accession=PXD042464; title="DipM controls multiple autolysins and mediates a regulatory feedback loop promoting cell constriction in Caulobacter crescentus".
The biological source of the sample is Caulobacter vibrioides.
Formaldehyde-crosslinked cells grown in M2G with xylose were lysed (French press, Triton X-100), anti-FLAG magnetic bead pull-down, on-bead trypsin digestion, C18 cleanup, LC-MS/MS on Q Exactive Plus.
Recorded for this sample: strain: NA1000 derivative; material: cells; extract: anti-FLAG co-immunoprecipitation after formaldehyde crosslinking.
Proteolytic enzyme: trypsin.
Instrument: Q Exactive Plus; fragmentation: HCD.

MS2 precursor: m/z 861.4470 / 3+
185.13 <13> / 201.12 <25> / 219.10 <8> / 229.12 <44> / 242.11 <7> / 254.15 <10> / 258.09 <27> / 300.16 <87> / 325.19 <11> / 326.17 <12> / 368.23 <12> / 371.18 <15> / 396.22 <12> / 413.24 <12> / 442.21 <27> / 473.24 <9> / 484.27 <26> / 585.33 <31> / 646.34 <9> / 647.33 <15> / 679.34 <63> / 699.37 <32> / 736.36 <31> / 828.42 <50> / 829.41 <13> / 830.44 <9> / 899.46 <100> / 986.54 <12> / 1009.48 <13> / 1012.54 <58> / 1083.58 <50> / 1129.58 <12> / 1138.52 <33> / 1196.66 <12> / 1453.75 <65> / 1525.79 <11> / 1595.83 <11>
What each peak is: 585.33: y5, 699.37: y6 +N, 828.42: y7 +E, 899.46: y8 +A, 1012.54: y9 +I, 1083.58: y10 +A, 1196.66: y11 +I, 1453.75: y13 +PC[Carbamidomethyl], 1595.83: y15 +AA, 229.12: b2 +DL, 300.16: b3 +A, 413.24: b4 +L, 484.27: b5 +A, 647.33: b6 +Y, 1129.58: b12, 201.12: a2, 185.13: int LA, 242.11: int SPG, 254.15: int PGV, 258.09: int PC[Carbamidomethyl], 325.19: int PGVA, 371.18: int PC[Carbamidomethyl]I, 396.22: int PGVAA, 442.21: int APC[Carbamidomethyl]I
Peptide: DLALAYSPGVAAPC[Carbamidomethyl]IAIAENPELAR
Est. probability: 0.99
Bond coverage: 14 of 24
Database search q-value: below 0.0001
Precursor neutral mass: 2581.319 Da